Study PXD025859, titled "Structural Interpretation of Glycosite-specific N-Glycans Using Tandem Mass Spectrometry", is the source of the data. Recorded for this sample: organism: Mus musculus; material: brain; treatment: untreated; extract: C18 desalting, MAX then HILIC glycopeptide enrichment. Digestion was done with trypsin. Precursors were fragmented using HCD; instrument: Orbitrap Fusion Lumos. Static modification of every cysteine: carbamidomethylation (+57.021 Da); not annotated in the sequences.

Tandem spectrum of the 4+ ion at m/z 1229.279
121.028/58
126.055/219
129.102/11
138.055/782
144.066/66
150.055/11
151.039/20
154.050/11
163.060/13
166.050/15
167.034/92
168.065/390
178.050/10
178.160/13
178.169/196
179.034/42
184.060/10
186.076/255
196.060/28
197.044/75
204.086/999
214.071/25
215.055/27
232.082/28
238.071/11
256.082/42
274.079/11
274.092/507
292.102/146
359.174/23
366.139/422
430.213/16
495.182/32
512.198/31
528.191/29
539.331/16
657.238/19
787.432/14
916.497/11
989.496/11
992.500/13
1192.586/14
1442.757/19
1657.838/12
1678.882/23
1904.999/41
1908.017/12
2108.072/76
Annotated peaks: 129.102 y1-18, 138.055 ox HexNAc fragment, 144.066 ox HexNAc fragment, 168.065 ox HexNAc-2H2O, 186.076 ox HexNAc-H2O, 204.086 ox HexNAc, 274.092 ox NeuAc-H2O, 292.102 ox NeuAc, 359.174 b3, 366.139 ox HexHexNAc, 430.213 b4, 528.191 ox Hex2HexNAc, 657.238 ox HexHexNAcNeuAc, 916.497 b8, 989.496 y8, 1657.838 b14, 1904.999 Y0, 2108.072 Y1
Possible identities: {"LMNAPLYLAEWQNITK, glycosylated (about 3009 Da of glycan, composition uncertain)": "90%"}
Observed mass: 4913.087 Da